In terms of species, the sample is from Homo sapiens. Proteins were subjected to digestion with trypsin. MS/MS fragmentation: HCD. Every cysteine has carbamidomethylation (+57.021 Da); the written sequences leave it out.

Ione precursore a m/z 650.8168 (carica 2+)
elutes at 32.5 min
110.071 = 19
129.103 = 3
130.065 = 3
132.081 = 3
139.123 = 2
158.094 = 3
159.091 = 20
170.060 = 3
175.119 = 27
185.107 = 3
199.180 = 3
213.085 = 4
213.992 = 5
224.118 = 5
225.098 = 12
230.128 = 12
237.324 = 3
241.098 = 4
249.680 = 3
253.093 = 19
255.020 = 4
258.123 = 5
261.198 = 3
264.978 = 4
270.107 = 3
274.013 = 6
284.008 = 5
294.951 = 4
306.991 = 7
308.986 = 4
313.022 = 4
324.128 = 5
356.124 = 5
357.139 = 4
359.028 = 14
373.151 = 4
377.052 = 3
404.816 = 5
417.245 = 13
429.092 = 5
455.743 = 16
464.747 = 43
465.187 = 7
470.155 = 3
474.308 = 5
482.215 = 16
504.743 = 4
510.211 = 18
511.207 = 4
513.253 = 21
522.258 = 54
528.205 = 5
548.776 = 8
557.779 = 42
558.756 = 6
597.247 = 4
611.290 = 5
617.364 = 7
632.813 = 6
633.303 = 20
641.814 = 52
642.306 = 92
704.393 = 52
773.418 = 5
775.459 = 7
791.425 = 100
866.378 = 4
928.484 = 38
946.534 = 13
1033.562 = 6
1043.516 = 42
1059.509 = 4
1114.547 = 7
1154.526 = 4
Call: WADHSSTVLQ(+0.98)R [0.99]
PTMs: deamidation on Q10
Chemical formula: C56H85N17O19
Neutral mass: 1299.619 Da
Stretches of unproven order: T7-V8, L9-Q10
Identified fragments: Imm-H (110.071); y1-NH3 (158.094); Imm-W (159.091); y1 (175.119); internal HS (225.098); a2 (230.128); internal DH (253.093); b2 (258.123); internal ADH (324.128); b3 (373.151); y3 (417.245); y8-H2O²⁺ (455.743); y8²⁺ (464.747); a4 (482.215); b4 (510.211); y9-H2O²⁺ (513.253); y9²⁺ (522.258); y10-H2O²⁺ (548.776); y10²⁺ (557.779); b5 (597.247); y5 (617.364); parent-H2O²⁺ (641.814); parent-NH3²⁺ (642.306); y6 (704.393); y7-H2O (773.418); y7 (791.425); b8-H2O (866.378); y8 (928.484); y9 (1043.516); y10 (1114.547)